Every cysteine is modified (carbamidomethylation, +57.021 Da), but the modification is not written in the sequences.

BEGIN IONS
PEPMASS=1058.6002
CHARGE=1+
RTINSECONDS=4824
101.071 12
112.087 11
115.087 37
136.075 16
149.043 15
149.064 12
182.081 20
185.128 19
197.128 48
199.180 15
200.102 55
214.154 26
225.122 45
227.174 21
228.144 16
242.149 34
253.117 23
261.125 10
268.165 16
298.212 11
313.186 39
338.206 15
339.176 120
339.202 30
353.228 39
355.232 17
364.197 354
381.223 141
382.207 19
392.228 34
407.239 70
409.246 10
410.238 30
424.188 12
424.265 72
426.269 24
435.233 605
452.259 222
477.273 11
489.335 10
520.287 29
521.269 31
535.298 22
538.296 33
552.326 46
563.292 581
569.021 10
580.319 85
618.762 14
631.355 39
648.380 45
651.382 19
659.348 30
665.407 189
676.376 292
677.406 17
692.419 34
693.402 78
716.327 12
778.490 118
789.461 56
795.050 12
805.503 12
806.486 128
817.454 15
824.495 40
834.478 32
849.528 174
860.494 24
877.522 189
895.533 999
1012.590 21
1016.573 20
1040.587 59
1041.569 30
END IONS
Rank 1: (-17.03)-QLRAQILAY (firm, 99%)
Modifications: cyclisation to pyroglutamate on the N-terminus
Chemical formula: C49H79N13O13
Calculated mass: 1057.5920 Da
Bonds covered: 7 of 8
Observed mass: 1057.593 Da
Peak annotations: 101.071: imm Q, 112.087: imm R-NH3, 136.075: imm Y, 182.081: y1, 185.128: LA internal, 197.128: a2, 199.180: IL-CO internal, 200.102: AQ internal, 214.154: QI-CO internal, 225.122: b2, 227.174: IL internal, 228.144: RA internal, 242.149: QI internal, 253.117: y2, 298.212: ILA internal, 313.186: AQI internal, 353.228: a3, 355.232: QIL internal, 381.223: b3, 424.265: a4, 426.269: AQIL internal, 435.233: b4-NH3, 452.259: b4, 552.326: a5, 563.292: b5-NH3, 580.319: b5, 665.407: a6, 676.376: b6-NH3, 693.402: b6, 778.490: a7, 789.461: b7-NH3, 806.486: b7, 817.454: y7-NH3, 834.478: y7, 849.528: a8, 860.494: b8-NH3, 877.522: b8, 1040.587: precursor-H2O, 1041.569: precursor-NH3

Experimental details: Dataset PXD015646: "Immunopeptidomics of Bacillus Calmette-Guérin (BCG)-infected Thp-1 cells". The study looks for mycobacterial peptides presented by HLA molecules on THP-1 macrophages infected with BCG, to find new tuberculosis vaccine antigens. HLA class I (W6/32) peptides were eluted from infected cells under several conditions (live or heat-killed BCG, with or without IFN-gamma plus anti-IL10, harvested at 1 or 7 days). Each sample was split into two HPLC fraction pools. Sample details: organism: Homo sapiens infected with Mycobacterium bovis BCG; strain: THP-1; material: macrophage-like cells (PMA-differentiated); treatment: infection with BCG-GFP; extract: HLA class I-bound peptides (W6/32 immunoprecipitation); fraction: pooled even HPLC fractions. Which protease was used? None; the peptides were measured undigested. Measured on Orbitrap Fusion Lumos.